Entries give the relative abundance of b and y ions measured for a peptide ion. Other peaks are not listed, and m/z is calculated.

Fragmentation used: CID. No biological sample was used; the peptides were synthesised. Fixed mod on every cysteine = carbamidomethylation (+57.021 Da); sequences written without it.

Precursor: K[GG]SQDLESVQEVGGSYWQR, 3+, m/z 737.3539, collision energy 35
303.1775	6	y2
330.1772	1	b2
408.1983	1	b6^2
427.2012	2	y7^2
458.2358	2	b3
476.7354	4	y8^2
489.2568	23	y3
501.2485	3	b8^2
541.2567	4	y9^2
565.2778	7	b9^2
573.2627	6	b4
605.2860	9	y10^2
629.7991	27	b10^2
652.3202	22	y4
654.8202	4	y11^2
679.3333	36	b11^2
686.3468	8	b5
698.3362	3	y12^2
707.8441	26	b12^2
762.8575	2	y13^2
779.8708	10	b14^2
796.3737	43	y6
815.3893	13	b6
853.3951	100	y7
861.4025	16	b15^2
902.4214	5	b7
940.9423	2	y16^2
952.4636	19	y8
954.4421	14	b16^2
984.4583	2	y17^2
1001.4898	12	b8
1018.4714	19	b17^2
1081.5061	8	y9
1129.5483	3	b9
1209.5647	4	y10
1258.5909	3	b10

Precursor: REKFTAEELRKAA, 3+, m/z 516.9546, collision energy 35
161.0921	7	y2
279.6897	21	y5^2
281.1608	10	b4^2
286.1510	14	b2
289.1870	14	y3
331.6847	17	b5^2
344.2110	59	y6^2
367.2032	17	b6^2
408.7323	38	y7^2
414.2459	48	b3
431.7245	28	b7^2
444.2509	31	y8^2
445.2881	52	y4
494.7747	79	y9^2
496.2458	65	b8^2
552.7878	3	b9^2
558.3722	62	y5
561.3143	24	b4
568.3090	14	y10^2
630.8384	48	b10^2
632.3564	21	y11^2
662.3621	21	b5
687.4148	86	y6
694.8859	100	b11^2
696.8777	14	y12^2
730.4044	31	b12^2
733.3992	17	b6
816.4574	72	y7
862.4418	24	b7
887.4945	28	y8
988.5422	7	y9
991.4843	10	b8

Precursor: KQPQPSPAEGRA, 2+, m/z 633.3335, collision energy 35
257.1608	6	b2
303.1775	7	y3
354.2136	1	b3
392.7010	2	y8^2
432.2201	1	y4
456.7303	2	y9^2
482.2722	4	b4
503.2572	7	y5
505.2567	21	y10^2
569.2860	12	y11^2
579.3250	1	b5
588.8096	4	b11^2
600.3100	11	y6
666.3569	1	b6
687.3420	2	y7
784.3948	42	y8
912.4534	2	y9
963.4894	6	b9
1009.5061	100	y10
1137.5647	2	y11

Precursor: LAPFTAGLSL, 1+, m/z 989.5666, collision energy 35
429.2496	3	b4
530.2973	4	b5
561.3243	7	y6
601.3344	11	b6
658.3559	15	b7
771.4399	74	b8
805.4454	100	y8
858.4720	41	b9
876.4825	4	y9

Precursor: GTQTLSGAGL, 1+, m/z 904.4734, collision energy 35
404.2140	6	y5
501.2667	16	b5
517.2980	10	y6
588.2988	16	b6
618.3457	12	y7
645.3203	10	b7
716.3574	100	b8
746.4043	8	y8
773.3788	35	b9